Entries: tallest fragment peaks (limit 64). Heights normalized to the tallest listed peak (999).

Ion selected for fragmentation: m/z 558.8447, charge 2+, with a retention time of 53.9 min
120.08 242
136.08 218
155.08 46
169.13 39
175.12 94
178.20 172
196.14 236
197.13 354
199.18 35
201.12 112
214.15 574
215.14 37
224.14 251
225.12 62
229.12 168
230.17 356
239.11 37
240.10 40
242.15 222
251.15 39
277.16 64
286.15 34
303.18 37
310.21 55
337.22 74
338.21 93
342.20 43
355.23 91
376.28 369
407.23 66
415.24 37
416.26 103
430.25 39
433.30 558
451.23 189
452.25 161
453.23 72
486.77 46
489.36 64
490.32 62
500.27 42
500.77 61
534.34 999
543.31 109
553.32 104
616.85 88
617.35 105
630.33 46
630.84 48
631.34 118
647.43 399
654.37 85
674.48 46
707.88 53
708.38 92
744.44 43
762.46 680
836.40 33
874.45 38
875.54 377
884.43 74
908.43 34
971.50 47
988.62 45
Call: QLIDITGK(tmt) (99%)
Mods: a TMT 6/10/11-plex tag on K8; Theoretical neutral mass: 1115.6753 Da; Mass error: -0.4 ppm; Explained intensity: 66%; Bonds covered: 7 of 7; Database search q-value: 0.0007; Neutral mass: 1115.675 Da
Peak labels:
| m/z | ion |
|---|---|
| 534.34 | y3 |
| 762.46 | y5 |
| 214.15 | a2 |
| 433.30 | y2 |
| 647.43 | y4 |
| 875.54 | y6 |
| 376.28 | y1 |
| 230.17 | whole tag |
| 197.13 | internal-IT-H2O |
| 224.14 | b2-H2O |
| 242.15 | b2 |
| 229.12 | internal-ID |
| 452.25 | b4-H2O |
| 201.12 | internal-ID-CO |
| 338.21 | b3-NH3 |
| 355.23 | b3 |
| 337.22 | b3-H2O |
| 453.23 | b4-NH3 |
| 225.12 | b2-NH3 |
| 988.62 | y7 |
| 342.20 | internal-LID |
| 744.44 | y5-H2O |
| 215.14 | internal-IT |

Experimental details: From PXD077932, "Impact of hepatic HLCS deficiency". The specimen is from Mus musculus. Conditions of this sample: run type: fraction series; material: liver; genotype: Hlcs floxed; time: 24 h fasted; tmt mix: eGFP-injected control and iCre-injected Hlcs liver knockout; fraction: 14. The digestion used trypsin. Fragmentation: HCD; instrument: Orbitrap Fusion Lumos.